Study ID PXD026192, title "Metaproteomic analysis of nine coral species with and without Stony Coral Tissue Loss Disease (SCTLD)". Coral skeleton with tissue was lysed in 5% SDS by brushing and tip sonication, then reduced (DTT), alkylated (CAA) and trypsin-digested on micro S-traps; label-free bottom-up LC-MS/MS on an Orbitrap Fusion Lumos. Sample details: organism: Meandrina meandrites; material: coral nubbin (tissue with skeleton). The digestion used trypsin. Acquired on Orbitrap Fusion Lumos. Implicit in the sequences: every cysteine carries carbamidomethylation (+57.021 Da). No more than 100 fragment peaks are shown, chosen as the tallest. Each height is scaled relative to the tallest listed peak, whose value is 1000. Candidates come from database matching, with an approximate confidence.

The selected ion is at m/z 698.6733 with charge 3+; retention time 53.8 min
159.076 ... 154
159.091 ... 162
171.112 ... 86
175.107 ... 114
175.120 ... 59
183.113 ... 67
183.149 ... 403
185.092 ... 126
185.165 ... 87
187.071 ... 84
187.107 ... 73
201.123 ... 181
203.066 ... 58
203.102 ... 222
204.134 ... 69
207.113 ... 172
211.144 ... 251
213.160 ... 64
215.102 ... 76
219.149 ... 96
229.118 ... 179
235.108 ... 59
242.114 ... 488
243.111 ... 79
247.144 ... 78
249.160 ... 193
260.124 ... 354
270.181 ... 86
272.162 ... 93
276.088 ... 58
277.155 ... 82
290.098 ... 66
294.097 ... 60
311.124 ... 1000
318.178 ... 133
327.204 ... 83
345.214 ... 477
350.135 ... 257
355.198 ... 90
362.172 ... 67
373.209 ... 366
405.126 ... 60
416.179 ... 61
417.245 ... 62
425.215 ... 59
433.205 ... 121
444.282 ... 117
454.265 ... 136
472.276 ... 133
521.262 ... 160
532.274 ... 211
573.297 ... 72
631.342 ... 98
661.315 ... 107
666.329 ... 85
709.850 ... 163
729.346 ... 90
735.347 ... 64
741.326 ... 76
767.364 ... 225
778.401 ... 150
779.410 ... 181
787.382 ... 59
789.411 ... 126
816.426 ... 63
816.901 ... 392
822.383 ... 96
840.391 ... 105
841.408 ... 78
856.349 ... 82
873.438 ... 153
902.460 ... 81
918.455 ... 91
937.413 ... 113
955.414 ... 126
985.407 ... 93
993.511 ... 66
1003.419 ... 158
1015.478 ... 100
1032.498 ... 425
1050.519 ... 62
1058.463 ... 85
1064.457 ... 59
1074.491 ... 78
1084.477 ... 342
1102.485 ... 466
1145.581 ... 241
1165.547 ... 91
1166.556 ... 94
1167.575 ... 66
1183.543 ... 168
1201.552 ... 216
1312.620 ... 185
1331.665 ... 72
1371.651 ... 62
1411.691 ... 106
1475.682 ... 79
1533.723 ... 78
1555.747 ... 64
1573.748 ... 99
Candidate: TTGIVFDSGDGVSHTVPIYE [90%]
Modified residues: none
Chemical formula: C93H140N22O33
Theoretical neutral mass: 2092.9953 Da
Error: +1.3 ppm
Intensity explained: 32%
Specificity: one end was not made by the enzyme
Annotation: 311.124: y2; 521.262: y4; 1475.682: y14; 203.102: b2; 260.124: b3; 373.209: b4; 472.276: b5; 1573.748: b16; 787.382: b16++; 185.092: b2-H2O; 242.114: b3-H2O; 355.198: b4-H2O; 454.265: b5-H2O; 1555.747: b16-H2O; 175.107: a2; 345.214: a4; 444.282: a5; 270.181: int(GIV); 272.162: int(TGI); 350.135: int(FDS); 362.172: int(VFD); 425.215: int(VSHT)